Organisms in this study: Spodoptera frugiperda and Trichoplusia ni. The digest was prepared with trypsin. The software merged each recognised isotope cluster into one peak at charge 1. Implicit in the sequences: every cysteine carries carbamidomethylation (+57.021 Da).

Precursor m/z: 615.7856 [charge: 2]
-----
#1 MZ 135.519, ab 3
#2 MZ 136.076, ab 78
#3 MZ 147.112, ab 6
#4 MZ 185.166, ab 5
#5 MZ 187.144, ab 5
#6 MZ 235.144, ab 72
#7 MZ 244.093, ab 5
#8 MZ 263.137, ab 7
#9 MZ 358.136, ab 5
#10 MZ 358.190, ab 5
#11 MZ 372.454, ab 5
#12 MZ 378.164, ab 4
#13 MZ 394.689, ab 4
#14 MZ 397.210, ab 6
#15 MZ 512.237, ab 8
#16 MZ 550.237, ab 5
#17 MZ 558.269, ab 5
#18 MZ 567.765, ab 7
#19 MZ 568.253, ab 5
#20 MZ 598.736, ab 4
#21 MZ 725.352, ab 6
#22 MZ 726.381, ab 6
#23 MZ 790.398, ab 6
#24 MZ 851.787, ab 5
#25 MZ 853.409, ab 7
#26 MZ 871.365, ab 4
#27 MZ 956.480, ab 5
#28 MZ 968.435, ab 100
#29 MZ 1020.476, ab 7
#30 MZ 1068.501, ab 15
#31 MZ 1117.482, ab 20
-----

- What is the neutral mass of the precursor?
  Neutral mass: 1229.557 Da; formula: (m/z − 1.00728) × 2.

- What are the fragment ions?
  y1 = 147.112 | y3 = 397.210 | y4 = 512.237 | y6 = 725.352 | y7 = 853.409 | y8 = 968.435 | b2 = 263.137 | b3 = 378.164 | a2 = 235.144 | DQ internal = 244.093 | DQN internal = 358.136 | immonium Y = 136.076

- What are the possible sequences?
  YVDQNVDSYK
P(correct): 0.99
Close rivals: none found

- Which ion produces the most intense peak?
  You are looking at y8 at m/z 968.435, which corresponds to the last 8 residues (DQNVDSYK), charge 1+.

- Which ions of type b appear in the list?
  b2 and b3.

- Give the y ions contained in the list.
  y1, y3, y4, y6, y7 and y8.